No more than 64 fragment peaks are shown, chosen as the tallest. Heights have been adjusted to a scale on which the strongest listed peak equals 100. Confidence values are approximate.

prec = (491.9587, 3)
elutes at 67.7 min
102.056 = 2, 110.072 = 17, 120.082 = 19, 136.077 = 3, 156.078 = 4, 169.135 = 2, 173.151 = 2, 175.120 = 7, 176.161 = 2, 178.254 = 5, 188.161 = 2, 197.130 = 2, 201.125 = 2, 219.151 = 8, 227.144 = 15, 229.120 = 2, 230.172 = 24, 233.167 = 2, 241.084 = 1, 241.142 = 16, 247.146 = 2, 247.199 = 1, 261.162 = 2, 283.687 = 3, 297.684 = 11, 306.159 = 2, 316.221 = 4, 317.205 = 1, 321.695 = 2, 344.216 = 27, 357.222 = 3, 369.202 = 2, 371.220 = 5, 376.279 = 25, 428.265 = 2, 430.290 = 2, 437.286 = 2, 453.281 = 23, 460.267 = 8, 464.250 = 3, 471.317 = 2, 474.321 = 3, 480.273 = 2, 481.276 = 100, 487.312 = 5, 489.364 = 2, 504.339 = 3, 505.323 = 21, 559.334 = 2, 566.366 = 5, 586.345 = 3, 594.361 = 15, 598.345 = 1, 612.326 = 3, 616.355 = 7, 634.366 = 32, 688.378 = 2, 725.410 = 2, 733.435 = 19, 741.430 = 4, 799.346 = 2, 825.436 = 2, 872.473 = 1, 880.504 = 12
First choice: (+229.16)-NHIFVQ(+0.98)EK(+229.16) - high
Molecular formula: C62[13C]8H110N14[15N]2O18
Bonds covered: 7 of 7
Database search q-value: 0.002
Taxon: Desulfitobacterium hafniense
Measured neutral mass: 1472.854 Da
Order taken from the database: none
Ion assignments: 376.279 is y1+, 505.323 is y2+, 634.366 is y3+, 733.435 is y4+, 880.504 is y5+, 344.216 is b1+, 481.276 is b2+, 241.142 is b2++, 594.361 is b3+, 297.684 is b3++, 741.430 is b4+, 371.220 is b4++, 487.312 is y2-H2O+, 616.355 is y3-H2O+, 464.250 is b2-NH3+, 316.221 is a1+, 453.281 is a2+, 566.366 is a3+, 201.125 is VQ(+0.98)-CO internal, 219.151 is FV-CO internal, 229.120 is VQ(+0.98) internal, 233.167 is IF-CO internal, 247.146 is FV internal, 261.162 is IF internal, 102.056 is imm(E), 110.072 is imm(H), 120.082 is imm(F), 230.172 is cleaved tag

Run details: Sample origin: Desulfitobacterium hafniense DCB-2. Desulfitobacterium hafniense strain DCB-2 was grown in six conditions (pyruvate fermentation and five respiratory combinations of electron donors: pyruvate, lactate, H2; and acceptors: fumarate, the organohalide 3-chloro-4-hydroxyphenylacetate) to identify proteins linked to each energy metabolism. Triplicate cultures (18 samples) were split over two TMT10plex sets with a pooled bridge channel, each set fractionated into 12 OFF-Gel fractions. Sample conditions: strain: DCB-2; material: cells; extract: OFF-Gel peptide fraction; fraction: 05. The enzyme used for digestion was trypsin. Instrument = Orbitrap Fusion Lumos; fragmentation = HCD.